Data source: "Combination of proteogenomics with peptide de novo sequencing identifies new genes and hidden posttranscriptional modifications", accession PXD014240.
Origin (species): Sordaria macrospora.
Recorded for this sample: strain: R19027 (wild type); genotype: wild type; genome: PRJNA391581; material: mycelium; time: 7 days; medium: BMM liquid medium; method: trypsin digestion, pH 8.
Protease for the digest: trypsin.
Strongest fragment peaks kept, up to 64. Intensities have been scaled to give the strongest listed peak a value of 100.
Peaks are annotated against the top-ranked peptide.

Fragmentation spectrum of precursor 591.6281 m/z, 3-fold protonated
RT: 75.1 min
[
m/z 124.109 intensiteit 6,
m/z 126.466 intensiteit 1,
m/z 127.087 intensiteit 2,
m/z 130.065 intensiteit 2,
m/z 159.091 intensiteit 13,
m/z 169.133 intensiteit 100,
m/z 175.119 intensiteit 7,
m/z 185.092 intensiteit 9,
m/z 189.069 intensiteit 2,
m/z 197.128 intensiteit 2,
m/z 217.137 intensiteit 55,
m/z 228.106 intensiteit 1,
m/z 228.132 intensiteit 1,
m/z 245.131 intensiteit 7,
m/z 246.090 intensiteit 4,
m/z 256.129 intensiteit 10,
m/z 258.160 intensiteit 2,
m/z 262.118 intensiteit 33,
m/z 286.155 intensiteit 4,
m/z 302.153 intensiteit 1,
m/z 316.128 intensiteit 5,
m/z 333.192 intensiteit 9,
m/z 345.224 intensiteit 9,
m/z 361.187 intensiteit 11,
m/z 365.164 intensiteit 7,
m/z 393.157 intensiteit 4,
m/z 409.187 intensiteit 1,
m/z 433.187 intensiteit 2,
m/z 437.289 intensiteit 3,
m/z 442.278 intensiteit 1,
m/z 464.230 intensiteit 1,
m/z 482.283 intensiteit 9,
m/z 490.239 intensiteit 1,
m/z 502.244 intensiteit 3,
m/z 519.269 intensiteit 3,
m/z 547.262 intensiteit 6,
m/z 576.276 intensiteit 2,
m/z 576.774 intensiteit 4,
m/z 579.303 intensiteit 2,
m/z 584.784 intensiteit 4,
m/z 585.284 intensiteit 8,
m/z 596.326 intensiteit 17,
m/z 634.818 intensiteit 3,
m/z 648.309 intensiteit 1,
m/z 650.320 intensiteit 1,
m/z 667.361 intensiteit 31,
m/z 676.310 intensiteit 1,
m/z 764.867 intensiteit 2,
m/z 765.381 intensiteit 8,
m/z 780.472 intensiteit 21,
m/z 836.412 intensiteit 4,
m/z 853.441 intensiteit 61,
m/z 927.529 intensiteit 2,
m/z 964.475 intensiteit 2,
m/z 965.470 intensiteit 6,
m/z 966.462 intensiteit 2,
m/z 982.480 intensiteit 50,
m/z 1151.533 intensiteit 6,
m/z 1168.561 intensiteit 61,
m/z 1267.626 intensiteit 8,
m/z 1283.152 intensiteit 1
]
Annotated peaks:
m/z 159.09: immonium W
m/z 175.12: y1
m/z 189.07: int. MG
m/z 217.14: a2
m/z 245.13: b2
m/z 246.09: int. MGG
m/z 258.16: int. VW-CO
m/z 262.12: int. GGF
m/z 286.16: int. VW
m/z 302.15: b3
m/z 316.13: int. WE
m/z 345.22: y3
m/z 361.19: int. GGFV
m/z 393.16: int. MGGF
m/z 482.28: y4
m/z 576.28: y9-NH3^2
m/z 579.30: y5-NH3
m/z 584.78: y9^2
m/z 596.33: y5
m/z 667.36: y6
m/z 764.87: y13^2
m/z 836.41: y7-NH3
m/z 853.44: y7
m/z 964.48: y8-H2O
m/z 982.48: y8
m/z 1151.53: y9-NH3
m/z 1168.56: y9
m/z 1267.63: y10
Matches:
  LMGGFVWEWANHGLR (confidence 99%)
Chemical formula: C83H117N23O19S
Monoisotopic mass: 1771.8617 Da
Explained intensity: 64%
Backbone bonds with an ion: 11 of 14
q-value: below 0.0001
From protein: beta-galactosidase (SMACR_06980, A0A8S8ZLJ7)
Residues: 538-552
Species: Sordaria macrospora
Neutral mass: 1771.862 Da
Stretches of unproven order: L1-M2, G4-F5, G13-L14